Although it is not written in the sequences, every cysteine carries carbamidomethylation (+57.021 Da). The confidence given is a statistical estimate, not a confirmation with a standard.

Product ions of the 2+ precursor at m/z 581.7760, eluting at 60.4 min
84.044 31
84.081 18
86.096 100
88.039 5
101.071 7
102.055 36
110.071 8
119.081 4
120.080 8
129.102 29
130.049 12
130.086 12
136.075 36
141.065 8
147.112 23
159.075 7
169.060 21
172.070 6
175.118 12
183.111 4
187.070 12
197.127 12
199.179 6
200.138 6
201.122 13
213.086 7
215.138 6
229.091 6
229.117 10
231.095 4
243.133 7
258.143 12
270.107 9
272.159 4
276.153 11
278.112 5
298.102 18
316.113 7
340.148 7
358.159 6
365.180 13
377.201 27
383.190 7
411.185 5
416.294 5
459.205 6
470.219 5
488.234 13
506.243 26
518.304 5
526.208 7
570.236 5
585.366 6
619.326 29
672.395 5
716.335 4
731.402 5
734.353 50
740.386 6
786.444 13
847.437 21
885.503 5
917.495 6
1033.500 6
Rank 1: EGELDIETEK, near certain, 99%
Mods: none; Molecular formula: C48H79N11O22; Precursor error: -2.3 ppm; Backbone bonds with an ion: 9 of 9; Protein: Uncharacterized protein (MEDL_20514, A0A8S3RHB1); Position in protein: 177-186; Protein's organism: Mytilus edulis; Observed mass: 1161.537 Da; Residues the ladder does not order: none
Marked peaks:
84.04: imm(E-H2O)
84.08: imm(K-NH3)
86.10: imm(L/I)
88.04: imm(D)
102.06: a1
129.10: y1-H2O
130.09: y1-NH3
147.11: y1
159.08: a2
169.06: b2-H2O
187.07: b2
201.12: int(LD-CO)
213.09: int(ET-H2O)
215.14: int(EL-CO)
229.12: int(LD)
231.10: int(ET)
243.13: int(EL)
258.14: y2-H2O
276.15: y2
298.10: b3-H2O
316.11: b3
340.15: int(ELD-H2O)
358.16: int(ELD)
377.20: y3
411.19: b4-H2O
459.21: int(DIET)
488.23: y4-H2O
506.24: y4
526.21: b5-H2O
619.33: y5
716.34: y6-H2O
734.35: y6
847.44: y7
1033.50: y9

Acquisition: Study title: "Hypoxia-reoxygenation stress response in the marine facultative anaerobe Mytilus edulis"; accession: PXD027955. The sample originates from Mytilus edulis. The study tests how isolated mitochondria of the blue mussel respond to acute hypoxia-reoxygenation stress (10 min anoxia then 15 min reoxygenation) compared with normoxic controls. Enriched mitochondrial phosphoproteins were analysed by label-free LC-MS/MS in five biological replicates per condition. Sample details: material: digestive gland mitochondria; extract: phosphoprotein enrichment; treatment: normoxic control. Protein digestion was performed with trypsin. Run on Q Exactive.